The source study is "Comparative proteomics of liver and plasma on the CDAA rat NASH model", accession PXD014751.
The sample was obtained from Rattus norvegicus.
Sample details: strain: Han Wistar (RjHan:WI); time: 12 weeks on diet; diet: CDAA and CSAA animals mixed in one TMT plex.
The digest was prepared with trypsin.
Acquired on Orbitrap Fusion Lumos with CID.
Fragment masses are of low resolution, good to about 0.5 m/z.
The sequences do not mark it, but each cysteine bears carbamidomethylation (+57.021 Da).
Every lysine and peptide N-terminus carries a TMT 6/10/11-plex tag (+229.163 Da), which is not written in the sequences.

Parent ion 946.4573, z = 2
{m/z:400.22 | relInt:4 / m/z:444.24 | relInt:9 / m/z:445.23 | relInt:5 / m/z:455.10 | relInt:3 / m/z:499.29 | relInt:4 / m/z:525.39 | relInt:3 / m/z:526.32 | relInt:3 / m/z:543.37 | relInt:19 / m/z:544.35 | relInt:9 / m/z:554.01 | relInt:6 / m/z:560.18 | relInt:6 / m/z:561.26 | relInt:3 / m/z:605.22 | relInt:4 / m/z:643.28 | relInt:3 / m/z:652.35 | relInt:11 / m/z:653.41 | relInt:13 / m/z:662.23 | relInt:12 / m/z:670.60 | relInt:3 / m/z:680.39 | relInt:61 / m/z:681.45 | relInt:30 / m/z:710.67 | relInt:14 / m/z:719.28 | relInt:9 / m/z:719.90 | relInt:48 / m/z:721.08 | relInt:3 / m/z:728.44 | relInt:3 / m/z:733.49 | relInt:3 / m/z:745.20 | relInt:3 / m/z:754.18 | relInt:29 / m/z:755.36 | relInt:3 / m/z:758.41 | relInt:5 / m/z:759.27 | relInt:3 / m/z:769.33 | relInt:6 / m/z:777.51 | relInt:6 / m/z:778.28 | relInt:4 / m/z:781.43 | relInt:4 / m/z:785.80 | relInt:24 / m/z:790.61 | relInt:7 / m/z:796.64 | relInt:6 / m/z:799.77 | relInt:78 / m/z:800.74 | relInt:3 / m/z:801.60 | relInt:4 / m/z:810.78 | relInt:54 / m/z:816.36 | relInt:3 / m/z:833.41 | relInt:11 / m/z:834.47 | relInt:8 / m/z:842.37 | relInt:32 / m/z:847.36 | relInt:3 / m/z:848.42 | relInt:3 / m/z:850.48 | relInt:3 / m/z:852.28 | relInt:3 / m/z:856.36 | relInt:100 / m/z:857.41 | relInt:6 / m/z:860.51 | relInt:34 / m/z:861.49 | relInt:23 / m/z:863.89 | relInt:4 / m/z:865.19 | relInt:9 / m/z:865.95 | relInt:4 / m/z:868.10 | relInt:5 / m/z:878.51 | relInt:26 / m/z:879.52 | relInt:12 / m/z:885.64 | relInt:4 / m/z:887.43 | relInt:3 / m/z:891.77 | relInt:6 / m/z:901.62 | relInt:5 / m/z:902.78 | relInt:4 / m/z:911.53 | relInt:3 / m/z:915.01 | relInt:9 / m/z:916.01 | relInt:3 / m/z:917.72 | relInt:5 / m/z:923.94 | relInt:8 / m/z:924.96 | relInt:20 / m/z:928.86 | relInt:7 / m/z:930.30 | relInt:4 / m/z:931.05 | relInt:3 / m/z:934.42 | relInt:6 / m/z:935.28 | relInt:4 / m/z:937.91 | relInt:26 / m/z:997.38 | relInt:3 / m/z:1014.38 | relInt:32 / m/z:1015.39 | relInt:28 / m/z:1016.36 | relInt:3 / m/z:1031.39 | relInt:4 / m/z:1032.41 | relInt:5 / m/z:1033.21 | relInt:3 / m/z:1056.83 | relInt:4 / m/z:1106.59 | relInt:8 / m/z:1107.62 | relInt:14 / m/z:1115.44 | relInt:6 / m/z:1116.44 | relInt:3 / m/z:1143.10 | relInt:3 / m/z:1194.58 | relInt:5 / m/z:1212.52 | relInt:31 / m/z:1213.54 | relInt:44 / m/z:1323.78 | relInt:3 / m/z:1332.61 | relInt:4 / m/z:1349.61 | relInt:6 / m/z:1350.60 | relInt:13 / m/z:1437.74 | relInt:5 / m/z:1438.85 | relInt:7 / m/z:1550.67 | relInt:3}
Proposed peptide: LTVHPTPMSEDCLY, 0.99
PTMs: only the fixed ones
Explained intensity: 29%
Bonds covered: 7 of 13
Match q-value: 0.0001
Termini: one end was not made by the enzyme
Order not shown by the fragments: L1-T2, P7-M8, S9-D11, C12-Y14
Fragment ions: 455.10 y3; 1014.38 y8; 1115.44 y9; 1212.52 y10; 1349.61 y11; 444.24 b2; 543.37 b3; 680.39 b4; 777.51 b5; 878.51 b6; 1106.59 b8; 1437.74 b11; 719.28 b11(2+); 525.39 b3-H2O; 860.51 b6-H2O; 652.35 a4; 850.48 a6; 681.45 b4 13C; 861.49 b6-H2O 13C; 879.52 b6 13C; 1116.44 y9 13C